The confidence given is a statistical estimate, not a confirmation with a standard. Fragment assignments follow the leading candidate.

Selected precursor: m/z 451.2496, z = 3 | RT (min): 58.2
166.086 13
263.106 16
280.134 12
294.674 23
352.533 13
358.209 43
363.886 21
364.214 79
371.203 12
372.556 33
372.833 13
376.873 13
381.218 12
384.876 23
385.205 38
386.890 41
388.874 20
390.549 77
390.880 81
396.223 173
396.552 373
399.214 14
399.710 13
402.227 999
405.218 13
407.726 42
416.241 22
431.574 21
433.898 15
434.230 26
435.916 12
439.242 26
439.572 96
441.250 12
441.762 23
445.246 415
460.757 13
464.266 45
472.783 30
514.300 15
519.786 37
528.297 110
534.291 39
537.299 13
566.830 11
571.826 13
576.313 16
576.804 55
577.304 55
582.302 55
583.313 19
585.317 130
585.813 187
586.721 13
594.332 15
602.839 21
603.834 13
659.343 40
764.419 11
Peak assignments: 166.086 (y1); 263.106 (y2-NH3); 280.134 (y2); 294.674 (b4^2); 407.726 (b6-NH3^2); 416.241 (b6^2); 445.246 (prec-H2O^3); 460.757 (y7^2); 464.266 (b7-NH3^2); 472.783 (b7^2); 528.297 (b8-NH3^2); 534.291 (y8^2); 585.317 (b9-NH3^2); 603.834 (y9-NH3^2); 764.419 (y6)
Peptide candidates: {"QRFRSRLQNF": "99%"}
Modifications: none | Molecular formula: C59H94N22O15 | Bonds covered: 7 of 9 | Protein's organism: Homo sapiens | Neutral mass: 1350.727 Da | Residues whose order the peaks leave open: Q1-R2, S5-R6

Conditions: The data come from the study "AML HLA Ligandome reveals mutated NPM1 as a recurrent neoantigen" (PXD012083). Sample from Homo sapiens. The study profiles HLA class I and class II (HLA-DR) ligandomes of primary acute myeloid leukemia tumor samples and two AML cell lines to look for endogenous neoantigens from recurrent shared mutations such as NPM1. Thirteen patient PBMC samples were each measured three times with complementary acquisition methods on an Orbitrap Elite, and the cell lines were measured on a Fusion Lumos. Peptides analyzed as is, no protease digest. The experiment used CID for fragmentation.